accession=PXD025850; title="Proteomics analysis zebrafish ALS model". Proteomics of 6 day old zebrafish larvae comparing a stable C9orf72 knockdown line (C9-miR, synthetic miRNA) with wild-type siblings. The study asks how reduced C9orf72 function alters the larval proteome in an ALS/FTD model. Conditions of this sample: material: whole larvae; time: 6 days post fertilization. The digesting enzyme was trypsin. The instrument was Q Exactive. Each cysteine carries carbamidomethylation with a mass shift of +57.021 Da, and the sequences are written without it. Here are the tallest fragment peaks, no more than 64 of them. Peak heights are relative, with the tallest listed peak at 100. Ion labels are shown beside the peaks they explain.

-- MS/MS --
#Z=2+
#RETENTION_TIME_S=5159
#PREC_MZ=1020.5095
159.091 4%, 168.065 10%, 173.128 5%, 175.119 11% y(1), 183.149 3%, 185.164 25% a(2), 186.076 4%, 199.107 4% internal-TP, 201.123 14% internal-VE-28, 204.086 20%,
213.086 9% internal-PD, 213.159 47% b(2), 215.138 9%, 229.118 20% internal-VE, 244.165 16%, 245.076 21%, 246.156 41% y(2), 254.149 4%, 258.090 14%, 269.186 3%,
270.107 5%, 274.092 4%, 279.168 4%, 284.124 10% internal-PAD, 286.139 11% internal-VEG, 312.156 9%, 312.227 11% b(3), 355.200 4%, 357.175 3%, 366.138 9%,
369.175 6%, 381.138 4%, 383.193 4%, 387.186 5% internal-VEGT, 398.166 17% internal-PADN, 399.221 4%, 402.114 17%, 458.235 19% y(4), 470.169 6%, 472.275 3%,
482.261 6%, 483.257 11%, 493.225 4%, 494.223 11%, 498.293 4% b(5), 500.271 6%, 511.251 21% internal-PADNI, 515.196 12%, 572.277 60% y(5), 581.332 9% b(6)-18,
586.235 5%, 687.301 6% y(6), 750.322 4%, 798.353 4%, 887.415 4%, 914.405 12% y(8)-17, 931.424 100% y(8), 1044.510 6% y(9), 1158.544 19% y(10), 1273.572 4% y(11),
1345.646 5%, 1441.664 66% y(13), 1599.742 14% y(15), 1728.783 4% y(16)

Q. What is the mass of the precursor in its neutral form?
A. A neutral mass of 2039.004 Da follows from (m/z − 1.00728) × 2.

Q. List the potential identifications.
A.
* LVVEGTPADNIPFDNPDAR	99%

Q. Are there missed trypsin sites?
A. No, none.

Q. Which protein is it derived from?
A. Multifunctional protein CAD (cad, A0A8M3AL15), residues 142 to 160.

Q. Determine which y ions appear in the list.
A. y1, y2, y4, y5, y6, y8, y9, y10, y11, y13, y15 and y16.

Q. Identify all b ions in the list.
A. b2, b3 and b5.